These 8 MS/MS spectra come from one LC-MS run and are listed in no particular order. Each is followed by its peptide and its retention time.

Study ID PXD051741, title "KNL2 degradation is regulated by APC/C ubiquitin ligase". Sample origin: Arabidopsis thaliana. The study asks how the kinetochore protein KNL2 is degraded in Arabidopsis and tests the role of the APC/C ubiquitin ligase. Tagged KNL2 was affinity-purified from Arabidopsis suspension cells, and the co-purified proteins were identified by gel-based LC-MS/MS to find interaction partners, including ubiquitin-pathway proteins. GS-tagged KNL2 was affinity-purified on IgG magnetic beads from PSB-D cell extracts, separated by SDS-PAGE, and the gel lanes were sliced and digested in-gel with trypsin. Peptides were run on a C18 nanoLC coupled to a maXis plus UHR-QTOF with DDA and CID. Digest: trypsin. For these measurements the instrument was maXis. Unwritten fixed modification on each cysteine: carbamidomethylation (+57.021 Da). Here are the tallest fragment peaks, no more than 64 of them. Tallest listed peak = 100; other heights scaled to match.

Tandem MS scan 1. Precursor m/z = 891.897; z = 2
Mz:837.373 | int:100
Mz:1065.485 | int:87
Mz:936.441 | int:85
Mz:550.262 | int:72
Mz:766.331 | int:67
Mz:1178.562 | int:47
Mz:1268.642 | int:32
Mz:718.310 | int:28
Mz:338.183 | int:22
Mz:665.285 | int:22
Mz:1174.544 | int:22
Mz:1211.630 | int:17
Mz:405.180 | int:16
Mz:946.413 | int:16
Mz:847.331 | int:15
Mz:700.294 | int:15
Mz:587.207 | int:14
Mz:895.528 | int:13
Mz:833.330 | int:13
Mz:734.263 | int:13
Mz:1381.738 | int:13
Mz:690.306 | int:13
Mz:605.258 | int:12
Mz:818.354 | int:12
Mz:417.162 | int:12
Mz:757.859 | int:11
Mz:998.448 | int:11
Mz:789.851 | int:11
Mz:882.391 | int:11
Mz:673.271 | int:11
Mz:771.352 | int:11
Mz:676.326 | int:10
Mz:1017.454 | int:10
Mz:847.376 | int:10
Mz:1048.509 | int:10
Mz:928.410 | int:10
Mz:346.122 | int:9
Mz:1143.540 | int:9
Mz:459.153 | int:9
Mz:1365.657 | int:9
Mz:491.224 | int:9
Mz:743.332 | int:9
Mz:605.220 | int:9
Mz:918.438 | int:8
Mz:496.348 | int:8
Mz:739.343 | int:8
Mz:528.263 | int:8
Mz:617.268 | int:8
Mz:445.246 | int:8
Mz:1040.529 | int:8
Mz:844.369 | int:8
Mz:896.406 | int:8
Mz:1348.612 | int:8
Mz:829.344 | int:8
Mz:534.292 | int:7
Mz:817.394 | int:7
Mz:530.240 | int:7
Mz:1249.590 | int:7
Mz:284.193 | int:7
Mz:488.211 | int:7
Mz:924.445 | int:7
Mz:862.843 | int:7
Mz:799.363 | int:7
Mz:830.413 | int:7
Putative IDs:
1. GMTEDALEVATDPDYR (confident)
Fragment ions: y(2) (338.183) | int TED (346.122) | int TEDA (417.162) | y(4) (550.262) | b(6)-18 (587.207) | b(6) (605.220) | y(5) (665.285) | a(7) (690.306) | b(7)-18 (700.294) | b(7) (718.310) | y(6) (766.331) | b(8)-18 (829.344) | y(7) (837.373) | y(8)-18 (918.438) | b(9)-18 (928.410) | y(8) (936.441) | b(9) (946.413) | b(10) (1017.454) | y(9) (1065.485) | y(10) (1178.562) | y(11) (1249.590)
RT (min): 50.8

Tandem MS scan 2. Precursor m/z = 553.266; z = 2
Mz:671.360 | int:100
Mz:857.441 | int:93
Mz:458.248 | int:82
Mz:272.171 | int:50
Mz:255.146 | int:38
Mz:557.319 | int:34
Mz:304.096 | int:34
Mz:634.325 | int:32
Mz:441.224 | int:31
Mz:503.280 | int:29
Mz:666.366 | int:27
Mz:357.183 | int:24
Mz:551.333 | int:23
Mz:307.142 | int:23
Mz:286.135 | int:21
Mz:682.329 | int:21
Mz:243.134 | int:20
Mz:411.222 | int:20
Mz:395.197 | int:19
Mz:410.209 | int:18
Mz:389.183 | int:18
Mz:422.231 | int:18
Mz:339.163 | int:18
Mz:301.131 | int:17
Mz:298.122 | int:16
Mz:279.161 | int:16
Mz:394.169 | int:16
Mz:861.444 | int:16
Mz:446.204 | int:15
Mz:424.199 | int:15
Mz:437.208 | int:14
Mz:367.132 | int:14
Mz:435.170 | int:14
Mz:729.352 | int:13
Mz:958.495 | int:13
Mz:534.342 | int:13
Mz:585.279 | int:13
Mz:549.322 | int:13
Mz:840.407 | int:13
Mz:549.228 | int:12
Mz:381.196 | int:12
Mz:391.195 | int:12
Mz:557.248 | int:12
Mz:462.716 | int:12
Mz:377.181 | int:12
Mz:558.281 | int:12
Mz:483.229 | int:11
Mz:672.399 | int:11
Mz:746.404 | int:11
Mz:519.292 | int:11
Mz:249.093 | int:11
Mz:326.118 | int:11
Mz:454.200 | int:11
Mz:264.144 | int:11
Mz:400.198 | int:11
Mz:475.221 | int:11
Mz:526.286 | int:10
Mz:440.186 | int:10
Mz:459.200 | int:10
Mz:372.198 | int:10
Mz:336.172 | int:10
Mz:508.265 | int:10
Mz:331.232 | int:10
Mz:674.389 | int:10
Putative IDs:
1. M[Oxidation]TWNVWPR (confident)
Fragment ions: b(2) (249.093) | y(2)-17 (255.146) | y(2) (272.171) | y(4)^2 (279.161) | int WNV (400.198) | b(3) (435.170) | y(3)-17 (441.224) | y(3) (458.248) | y(4) (557.319) | y(5) (671.360) | y(6)-17 (840.407) | y(6) (857.441) | y(7) (958.495)
RT (min): 43.4

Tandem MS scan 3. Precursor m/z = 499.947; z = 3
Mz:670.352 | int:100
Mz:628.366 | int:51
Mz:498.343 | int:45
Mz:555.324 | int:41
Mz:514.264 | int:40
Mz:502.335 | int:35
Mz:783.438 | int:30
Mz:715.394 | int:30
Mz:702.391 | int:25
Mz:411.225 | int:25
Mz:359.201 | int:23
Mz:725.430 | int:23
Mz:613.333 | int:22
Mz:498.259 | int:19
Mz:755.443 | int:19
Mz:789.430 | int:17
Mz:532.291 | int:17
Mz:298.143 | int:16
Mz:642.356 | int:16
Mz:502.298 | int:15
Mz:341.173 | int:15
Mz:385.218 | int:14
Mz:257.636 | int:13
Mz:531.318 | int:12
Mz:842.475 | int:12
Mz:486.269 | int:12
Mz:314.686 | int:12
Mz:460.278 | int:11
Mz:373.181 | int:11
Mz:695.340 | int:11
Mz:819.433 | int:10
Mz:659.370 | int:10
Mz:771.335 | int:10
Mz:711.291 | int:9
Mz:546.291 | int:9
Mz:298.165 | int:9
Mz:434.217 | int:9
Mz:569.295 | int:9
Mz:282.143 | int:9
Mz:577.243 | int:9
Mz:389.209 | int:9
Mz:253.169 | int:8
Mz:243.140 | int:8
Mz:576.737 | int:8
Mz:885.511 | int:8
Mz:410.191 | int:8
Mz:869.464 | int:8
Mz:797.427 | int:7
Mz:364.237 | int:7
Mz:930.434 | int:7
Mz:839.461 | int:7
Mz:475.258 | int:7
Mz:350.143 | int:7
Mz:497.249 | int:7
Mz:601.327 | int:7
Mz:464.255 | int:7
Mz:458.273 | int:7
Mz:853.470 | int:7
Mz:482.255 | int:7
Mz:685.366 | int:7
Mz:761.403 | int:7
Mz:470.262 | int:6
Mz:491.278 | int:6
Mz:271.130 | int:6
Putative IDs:
1. IRDEVGLSPAELAK (confident)
Fragment ions: b(2)-17 (253.169) | b(4)^2 (257.636) | int PAE (298.143) | b(5)-18^2 (298.165) | y(6)^2 (314.686) | b(3) (385.218) | int PAEL (411.225) | y(4) (460.278) | b(9)-18^2 (475.258) | a(4) (486.269) | b(4) (514.264) | y(5) (531.318) | b(5) (613.333) | y(6) (628.366) | a(6) (642.356) | b(6) (670.352) | y(7) (715.394) | a(7) (755.443) | b(7) (783.438) | y(9) (885.511)
Another precursor seems to contribute: SSDEIEHFPVPSR (3+, m/z 500.58): y(4) (458.273) | y(5) (555.324) | y(6) (702.391) | y(7) (839.461)
RT (min): 34.9

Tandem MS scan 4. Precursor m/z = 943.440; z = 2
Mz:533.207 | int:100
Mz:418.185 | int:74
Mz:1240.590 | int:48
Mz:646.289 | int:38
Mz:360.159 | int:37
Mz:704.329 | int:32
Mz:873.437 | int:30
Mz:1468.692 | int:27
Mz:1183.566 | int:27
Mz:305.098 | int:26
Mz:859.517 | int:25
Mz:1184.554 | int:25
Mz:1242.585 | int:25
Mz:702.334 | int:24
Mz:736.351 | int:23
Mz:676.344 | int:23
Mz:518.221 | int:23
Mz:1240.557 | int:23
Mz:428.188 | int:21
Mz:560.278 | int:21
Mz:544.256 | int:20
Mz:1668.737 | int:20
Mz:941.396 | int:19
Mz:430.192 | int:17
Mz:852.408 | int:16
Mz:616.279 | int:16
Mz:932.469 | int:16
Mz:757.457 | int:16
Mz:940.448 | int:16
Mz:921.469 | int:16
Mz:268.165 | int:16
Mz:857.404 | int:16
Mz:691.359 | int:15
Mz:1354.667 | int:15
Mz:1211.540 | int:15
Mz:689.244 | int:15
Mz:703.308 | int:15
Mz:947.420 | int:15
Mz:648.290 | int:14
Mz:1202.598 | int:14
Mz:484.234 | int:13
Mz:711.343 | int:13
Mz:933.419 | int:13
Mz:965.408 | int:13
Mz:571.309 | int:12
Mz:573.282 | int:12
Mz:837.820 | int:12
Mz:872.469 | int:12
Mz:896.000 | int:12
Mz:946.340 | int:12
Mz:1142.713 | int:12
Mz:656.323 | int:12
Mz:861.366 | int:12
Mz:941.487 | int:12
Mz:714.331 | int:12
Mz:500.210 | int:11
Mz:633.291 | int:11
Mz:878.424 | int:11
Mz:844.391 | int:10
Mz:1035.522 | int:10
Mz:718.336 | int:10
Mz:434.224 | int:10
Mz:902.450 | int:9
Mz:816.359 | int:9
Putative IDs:
1. [Acetyl]-MMLDLGPFSDEKFDAK (confident)
Fragment ions: int LGP (268.165) | b(2) (305.098) | int MLD (360.159) | b(3) (418.185) | b(4) (533.207) | b(5) (646.289) | b(6) (703.308) | y(7) (852.408) | b(15)-18^2 (861.366) | b(8) (947.420) | y(10) (1183.566) | y(11) (1240.590) | y(13) (1468.692) | b(14) (1668.737)
RT (min): 72.1

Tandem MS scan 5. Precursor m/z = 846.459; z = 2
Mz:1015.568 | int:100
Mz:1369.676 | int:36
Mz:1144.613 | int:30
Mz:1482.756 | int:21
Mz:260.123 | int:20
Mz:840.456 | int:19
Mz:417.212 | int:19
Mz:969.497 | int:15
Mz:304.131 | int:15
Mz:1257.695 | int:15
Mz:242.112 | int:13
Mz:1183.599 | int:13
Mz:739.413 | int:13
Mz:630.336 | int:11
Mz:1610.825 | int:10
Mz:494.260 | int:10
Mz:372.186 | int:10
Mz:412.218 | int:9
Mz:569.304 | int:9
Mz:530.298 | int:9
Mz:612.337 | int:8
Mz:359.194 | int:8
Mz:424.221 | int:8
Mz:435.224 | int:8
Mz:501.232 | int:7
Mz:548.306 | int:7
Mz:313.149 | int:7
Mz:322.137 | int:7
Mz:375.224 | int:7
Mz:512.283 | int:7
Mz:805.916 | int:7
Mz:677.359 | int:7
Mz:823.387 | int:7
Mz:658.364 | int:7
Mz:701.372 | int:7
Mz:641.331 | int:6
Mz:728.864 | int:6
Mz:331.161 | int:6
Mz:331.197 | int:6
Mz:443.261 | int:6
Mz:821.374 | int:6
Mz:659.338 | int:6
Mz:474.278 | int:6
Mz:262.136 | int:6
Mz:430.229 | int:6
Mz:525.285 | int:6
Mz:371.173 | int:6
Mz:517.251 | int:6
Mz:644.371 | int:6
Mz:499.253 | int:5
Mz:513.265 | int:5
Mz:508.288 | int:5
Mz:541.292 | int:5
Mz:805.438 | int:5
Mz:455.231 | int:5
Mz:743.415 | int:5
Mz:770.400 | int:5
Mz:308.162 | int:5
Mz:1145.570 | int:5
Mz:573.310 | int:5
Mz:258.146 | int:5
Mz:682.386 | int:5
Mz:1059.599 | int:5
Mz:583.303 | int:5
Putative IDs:
1. SFSILEPLFQNIQR (confident)
Fragment ions: b(3)-18 (304.131) | b(3) (322.137) | b(4)-18 (417.212) | b(4) (435.224) | y(8)^2 (508.288) | b(5) (548.306) | y(5)-17 (641.331) | y(5) (658.364) | b(6)-18 (659.338) | y(6) (805.438) | y(8) (1015.568) | y(9) (1144.613) | y(10) (1257.695)
RT (min): 68.7

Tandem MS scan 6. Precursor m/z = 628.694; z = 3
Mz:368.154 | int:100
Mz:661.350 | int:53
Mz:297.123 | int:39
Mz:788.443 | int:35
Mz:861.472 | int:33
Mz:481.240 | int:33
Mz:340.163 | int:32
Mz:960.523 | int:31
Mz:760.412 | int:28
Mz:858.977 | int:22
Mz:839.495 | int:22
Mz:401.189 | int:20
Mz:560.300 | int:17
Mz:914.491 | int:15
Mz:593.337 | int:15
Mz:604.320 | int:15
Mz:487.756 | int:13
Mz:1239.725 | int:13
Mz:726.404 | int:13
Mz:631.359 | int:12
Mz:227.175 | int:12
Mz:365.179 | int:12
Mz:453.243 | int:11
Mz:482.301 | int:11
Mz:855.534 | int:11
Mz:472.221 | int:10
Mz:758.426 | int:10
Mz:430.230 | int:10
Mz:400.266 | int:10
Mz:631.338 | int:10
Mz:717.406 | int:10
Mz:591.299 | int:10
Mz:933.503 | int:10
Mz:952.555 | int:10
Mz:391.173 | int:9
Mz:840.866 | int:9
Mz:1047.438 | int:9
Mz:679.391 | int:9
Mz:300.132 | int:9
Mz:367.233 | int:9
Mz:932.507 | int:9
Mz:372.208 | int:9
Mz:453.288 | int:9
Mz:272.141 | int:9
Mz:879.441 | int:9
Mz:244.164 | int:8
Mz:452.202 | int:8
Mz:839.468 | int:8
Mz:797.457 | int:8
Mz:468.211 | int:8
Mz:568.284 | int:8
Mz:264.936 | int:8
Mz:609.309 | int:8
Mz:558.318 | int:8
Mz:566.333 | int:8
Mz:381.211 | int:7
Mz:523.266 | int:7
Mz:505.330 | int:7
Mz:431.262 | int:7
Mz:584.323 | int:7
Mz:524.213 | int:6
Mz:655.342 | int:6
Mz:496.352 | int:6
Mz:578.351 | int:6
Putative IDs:
1. LLAETTPILATVTEGLNK (confident)
Fragment ions: b(2) (227.175) | y(5)-17^2 (272.141) | y(4) (431.262) | y(5) (560.300) | y(6) (661.350) | b(7) (726.404) | y(7) (760.412) | b(8) (839.495) | y(8) (861.472) | y(9)-18 (914.491) | y(9) (932.507) | y(9) M+1 (933.503) | b(9) (952.555)
RT (min): 62.8

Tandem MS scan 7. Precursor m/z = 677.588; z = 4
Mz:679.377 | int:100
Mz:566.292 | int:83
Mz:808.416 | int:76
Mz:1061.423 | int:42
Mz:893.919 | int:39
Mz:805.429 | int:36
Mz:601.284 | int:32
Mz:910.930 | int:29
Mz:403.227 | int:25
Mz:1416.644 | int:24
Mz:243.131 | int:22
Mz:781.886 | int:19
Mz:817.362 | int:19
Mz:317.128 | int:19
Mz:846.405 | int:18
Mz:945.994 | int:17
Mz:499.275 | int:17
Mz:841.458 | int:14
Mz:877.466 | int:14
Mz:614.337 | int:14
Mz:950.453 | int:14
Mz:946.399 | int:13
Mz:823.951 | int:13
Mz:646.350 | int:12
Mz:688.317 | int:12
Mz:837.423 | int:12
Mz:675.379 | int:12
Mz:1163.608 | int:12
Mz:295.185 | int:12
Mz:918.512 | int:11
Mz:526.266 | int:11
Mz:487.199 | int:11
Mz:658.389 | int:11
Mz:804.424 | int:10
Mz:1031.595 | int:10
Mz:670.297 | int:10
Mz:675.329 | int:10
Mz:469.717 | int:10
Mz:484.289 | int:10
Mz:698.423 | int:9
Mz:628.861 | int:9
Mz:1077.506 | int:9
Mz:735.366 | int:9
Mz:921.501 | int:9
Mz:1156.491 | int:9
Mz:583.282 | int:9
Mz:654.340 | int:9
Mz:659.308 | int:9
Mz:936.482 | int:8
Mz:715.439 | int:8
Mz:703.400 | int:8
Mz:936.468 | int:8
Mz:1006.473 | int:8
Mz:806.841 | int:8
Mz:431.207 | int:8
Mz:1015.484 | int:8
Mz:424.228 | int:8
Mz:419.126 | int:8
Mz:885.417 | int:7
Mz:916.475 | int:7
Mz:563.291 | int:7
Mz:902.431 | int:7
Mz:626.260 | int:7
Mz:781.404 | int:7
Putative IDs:
1. KDEDLSEEDLELKQNLELYVER (confident)
Fragment ions: y(3) (403.227) | int LKQN (484.289) | int EEDL (487.199) | y(4) (566.292) | b(5)-18 (583.282) | b(5) (601.284) | y(10)^2 (646.350) | b(6)-18 (670.297) | y(5) (679.377) | b(6) (688.317) | y(6) (808.416) | b(7) (817.362) | y(13)^2 (823.951) | b(15)-17^2 (885.417) | b(15)^2 (893.919) | y(7) (921.501) | y(15)^2 (945.994) | b(8) (946.399) | b(16)^2 (950.453) | b(17)-17^2 (1006.473) | b(9) (1061.423) | b(10)-18 (1156.491) | y(9) (1163.608) | b(12) (1416.644)
RT (min): 53.9

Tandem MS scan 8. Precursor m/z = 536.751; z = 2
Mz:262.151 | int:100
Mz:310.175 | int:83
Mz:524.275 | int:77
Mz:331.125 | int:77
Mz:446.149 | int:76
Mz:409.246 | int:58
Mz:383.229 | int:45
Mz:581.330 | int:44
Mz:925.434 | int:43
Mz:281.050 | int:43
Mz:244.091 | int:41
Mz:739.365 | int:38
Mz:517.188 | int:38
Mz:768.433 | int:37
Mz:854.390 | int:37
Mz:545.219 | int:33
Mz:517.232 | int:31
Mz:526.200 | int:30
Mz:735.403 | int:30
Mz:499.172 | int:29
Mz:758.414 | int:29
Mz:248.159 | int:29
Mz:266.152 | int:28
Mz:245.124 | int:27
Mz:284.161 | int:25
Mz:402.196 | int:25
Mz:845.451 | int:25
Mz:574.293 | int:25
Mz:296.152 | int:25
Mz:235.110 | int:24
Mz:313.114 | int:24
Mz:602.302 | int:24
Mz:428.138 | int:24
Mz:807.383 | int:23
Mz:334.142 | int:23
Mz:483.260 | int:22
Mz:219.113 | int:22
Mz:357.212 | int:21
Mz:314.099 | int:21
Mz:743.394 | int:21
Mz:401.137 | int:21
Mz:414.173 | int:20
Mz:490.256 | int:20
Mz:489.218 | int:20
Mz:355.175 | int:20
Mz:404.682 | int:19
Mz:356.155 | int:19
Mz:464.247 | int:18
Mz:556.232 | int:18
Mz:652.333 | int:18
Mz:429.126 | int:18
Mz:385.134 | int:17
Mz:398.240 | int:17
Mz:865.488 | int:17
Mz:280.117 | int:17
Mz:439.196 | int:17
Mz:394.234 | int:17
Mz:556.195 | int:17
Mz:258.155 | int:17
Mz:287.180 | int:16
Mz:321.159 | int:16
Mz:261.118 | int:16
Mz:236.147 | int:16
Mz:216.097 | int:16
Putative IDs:
1. FADSQDVYK (confident)
Fragment ions: b(2) (219.113) | y(2) (310.175) | int DSQ-18 (313.114) | int DSQ (331.125) | b(3) (334.142) | y(3) (409.246) | y(4) (524.275) | y(5) (652.333) | y(6) (739.365) | y(7) (854.390) | y(8) (925.434)
RT (min): 25.7